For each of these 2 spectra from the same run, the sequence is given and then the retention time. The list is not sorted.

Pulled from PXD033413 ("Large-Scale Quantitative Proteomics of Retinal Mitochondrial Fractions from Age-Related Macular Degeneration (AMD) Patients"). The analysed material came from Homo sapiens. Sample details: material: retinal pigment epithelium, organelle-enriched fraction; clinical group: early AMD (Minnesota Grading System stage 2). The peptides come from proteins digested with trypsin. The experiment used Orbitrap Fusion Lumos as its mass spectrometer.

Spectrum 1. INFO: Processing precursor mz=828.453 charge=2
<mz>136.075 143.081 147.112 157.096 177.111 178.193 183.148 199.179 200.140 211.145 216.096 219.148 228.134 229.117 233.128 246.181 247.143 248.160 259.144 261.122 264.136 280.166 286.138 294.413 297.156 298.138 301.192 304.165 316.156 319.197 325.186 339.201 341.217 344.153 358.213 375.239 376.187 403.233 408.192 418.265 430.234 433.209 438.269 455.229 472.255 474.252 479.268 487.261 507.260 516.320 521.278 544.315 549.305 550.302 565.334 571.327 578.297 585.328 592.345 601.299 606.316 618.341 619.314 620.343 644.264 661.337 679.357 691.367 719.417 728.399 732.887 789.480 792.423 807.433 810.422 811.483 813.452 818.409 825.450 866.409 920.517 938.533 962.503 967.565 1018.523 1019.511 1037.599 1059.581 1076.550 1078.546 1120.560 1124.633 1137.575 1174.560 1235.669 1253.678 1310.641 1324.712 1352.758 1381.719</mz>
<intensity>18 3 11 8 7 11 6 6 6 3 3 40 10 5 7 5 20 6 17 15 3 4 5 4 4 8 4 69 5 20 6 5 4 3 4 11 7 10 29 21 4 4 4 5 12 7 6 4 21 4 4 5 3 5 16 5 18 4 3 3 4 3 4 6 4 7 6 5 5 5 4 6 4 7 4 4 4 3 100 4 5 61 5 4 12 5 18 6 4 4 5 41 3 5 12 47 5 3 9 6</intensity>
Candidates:
1. GVFVQ[+0.9840]SVLPYFVATK	99%
Ion assignments: 136.075 = imm(Y) | 147.112 = y1 | 157.096 = b2 | 183.148 = LP-CO internal | 211.145 = LP internal | 219.148 = VF-CO internal | 229.117 = VQ[+0.9840] internal | 233.128 = PY-CO internal | 247.143 = VF internal | 248.160 = y2 | 261.122 = PY internal | 304.165 = b3 | 319.197 = y3 | 375.239 = a4 | 376.187 = FVQ[+0.9840] internal | 403.233 = b4 | 408.192 = PYF internal | 418.265 = y4 | 507.260 = PYFV internal | 521.278 = LPYF internal | 565.334 = y5 | 578.297 = PYFVA internal | 601.299 = b6-H2O | 618.341 = y11-H2O²⁺ | 619.314 = b6 | 728.399 = y6 | 807.433 = y7-H2O | 813.452 = b8-H2O | 825.450 = y7 | 920.517 = y8-H2O | 938.533 = y8 | 1037.599 = y9 | 1124.633 = y10 | 1235.669 = y11-H2O | 1253.678 = y11
Elution time: 139.5 minutes

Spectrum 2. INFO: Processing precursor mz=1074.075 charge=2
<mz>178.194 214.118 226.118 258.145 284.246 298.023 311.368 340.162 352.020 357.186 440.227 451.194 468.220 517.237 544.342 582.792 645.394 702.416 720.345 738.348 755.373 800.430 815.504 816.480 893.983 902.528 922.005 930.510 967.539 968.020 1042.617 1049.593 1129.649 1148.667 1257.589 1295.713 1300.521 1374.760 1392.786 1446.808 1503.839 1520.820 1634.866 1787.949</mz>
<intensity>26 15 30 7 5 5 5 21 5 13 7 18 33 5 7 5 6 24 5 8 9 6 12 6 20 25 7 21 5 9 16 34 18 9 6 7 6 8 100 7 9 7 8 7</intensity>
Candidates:
1. SSLPQNQPFVFSLGTGQVIK	99%
Ion assignments: 226.118 = PQ internal | 258.145 = SLG internal | 340.162 = PQN internal | 468.220 = PQNQ internal | 544.342 = y5 | 645.394 = y6 | 702.416 = y7 | 738.348 = b7-NH3 | 755.373 = b7 | 815.504 = y8 | 902.528 = y9 | 922.005 = y17-NH3²⁺ | 930.510 = y17²⁺ | 1049.593 = y10 | 1148.667 = y11 | 1295.713 = y12 | 1374.760 = y13-H2O | 1392.786 = y13 | 1503.839 = y14-NH3 | 1520.820 = y14 | 1634.866 = y15
Elution time: 123.2 minutes